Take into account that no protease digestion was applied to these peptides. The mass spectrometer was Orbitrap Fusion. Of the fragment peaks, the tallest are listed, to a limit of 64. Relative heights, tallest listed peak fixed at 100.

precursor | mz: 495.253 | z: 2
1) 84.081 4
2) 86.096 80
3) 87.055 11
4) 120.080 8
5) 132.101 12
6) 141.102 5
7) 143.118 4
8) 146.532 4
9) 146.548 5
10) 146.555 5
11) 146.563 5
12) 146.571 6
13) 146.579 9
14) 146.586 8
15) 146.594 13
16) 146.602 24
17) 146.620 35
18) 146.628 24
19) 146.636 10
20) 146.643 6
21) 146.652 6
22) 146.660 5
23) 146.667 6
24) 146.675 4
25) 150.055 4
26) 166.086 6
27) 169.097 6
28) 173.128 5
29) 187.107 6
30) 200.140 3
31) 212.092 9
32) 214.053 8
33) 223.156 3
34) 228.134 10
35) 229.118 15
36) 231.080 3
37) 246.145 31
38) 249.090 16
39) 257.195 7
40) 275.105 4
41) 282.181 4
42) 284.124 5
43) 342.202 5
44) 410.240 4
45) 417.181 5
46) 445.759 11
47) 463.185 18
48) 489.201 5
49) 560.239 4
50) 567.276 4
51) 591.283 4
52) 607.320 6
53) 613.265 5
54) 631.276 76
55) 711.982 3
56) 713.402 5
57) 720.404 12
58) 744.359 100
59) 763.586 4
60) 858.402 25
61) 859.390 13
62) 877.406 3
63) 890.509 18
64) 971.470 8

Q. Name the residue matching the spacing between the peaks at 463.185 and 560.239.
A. The separation is 97.054, consistent with proline (P) at residue mass 97.053.

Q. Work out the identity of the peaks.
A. 132.101 (y1); 246.145 (y2); 249.090 (b2); 463.185 (b4); 560.239 (b5); 631.276 (b6); 744.359 (b7); 858.402 (b8); 228.134 (y2-H2O); 229.118 (y2-NH3); 342.202 (y3-NH3); 231.080 (b2-H2O); 567.276 (b6-CH4SO); 613.265 (b6-H2O); 141.102 (int(PA-CO)); 169.097 (int(PA)); 282.181 (int(PAI)); 284.124 (int(DPA)); 86.096 (immonium L/I); 87.055 (immonium N)

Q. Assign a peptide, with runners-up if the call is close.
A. {"TM(+15.99)VDPAINL": "99%"}